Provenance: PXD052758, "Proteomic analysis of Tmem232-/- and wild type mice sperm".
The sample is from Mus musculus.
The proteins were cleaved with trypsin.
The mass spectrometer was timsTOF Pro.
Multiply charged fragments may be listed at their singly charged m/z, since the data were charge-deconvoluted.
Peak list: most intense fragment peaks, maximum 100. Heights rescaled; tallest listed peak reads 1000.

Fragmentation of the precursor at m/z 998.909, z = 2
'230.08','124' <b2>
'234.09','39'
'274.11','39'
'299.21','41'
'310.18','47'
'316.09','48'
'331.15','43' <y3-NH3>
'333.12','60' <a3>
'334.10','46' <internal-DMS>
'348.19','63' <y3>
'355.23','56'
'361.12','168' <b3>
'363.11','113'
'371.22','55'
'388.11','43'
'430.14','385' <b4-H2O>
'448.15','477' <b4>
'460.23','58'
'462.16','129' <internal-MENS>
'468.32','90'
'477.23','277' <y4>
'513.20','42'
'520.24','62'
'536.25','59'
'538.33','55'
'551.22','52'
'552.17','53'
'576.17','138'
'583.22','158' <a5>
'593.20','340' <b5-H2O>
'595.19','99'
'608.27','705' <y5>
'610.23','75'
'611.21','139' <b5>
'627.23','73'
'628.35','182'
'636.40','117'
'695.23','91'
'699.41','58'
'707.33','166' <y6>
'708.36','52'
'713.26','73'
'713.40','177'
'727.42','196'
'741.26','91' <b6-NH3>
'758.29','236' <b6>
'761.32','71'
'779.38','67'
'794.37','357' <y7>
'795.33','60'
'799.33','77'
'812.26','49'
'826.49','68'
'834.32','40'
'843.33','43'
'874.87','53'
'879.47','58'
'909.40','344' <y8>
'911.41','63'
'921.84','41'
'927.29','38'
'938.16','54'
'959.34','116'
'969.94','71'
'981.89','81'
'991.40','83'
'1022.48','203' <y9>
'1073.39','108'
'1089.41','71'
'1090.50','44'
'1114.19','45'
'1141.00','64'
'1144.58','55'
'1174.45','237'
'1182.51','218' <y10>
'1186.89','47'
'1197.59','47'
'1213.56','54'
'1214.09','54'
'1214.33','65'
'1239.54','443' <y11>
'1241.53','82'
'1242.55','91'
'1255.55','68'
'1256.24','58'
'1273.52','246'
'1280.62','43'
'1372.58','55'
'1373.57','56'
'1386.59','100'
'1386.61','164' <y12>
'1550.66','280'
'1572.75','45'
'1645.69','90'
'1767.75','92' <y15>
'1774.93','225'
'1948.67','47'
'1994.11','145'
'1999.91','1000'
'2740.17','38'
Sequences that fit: {"NDMSYFGC(cam)LDSVMENSK": "99%"}
Modified residues: carbamidomethylation on C8
Theoretical neutral mass: 1995.8012 Da
Share of listed intensity explained: 44%
Bonds covered: 13 of 16
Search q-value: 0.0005
Observed mass: 1995.803 Da
Residues whose order the peaks leave open: N1-D2, N15-K17